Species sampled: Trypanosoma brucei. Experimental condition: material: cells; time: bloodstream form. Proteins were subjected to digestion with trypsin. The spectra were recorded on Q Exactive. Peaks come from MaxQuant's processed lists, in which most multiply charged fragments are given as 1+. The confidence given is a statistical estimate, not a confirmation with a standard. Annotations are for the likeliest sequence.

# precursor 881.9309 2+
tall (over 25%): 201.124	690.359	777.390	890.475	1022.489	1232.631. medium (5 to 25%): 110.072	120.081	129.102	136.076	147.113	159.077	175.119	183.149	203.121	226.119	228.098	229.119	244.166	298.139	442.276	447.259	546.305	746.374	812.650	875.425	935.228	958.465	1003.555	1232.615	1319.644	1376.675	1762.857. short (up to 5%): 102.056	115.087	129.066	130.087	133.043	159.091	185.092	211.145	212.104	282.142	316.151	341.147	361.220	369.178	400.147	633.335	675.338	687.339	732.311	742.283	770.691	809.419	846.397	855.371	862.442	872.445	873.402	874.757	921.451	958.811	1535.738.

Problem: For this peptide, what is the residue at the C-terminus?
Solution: It is arginine (R).

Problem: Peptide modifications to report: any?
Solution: The answer is no.

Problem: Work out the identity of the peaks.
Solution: 175.12 (y(1) +R); 361.22 (y(3) +SV); 546.31 (y(5) +GQ); 675.34 (y(6) +E); 746.37 (y(7) +A); 875.43 (y(8) +E); 1022.49 (y(9) +F); 1232.63 (y(11) +PI); 1319.64 (y(12) +S); 1376.68 (y(13) +G); 229.12 (b(2) +DI); 316.15 (b(3) +S); 298.14 (b(3)-18); 369.18 (b(4)-18); 201.12 (a(2)); 1762.86 (parent); 687.34 (PIFEAE internal); 102.06 (imm(E)); 120.08 (imm(F))

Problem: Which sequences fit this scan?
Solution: DISAGSPIFEAEGQSVR
Est. probability: 99%
Competing matches: -

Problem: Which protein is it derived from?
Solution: D-alanine--D-alanine ligase (Tb09.160.0460, Q38FZ5), residues 246 to 262.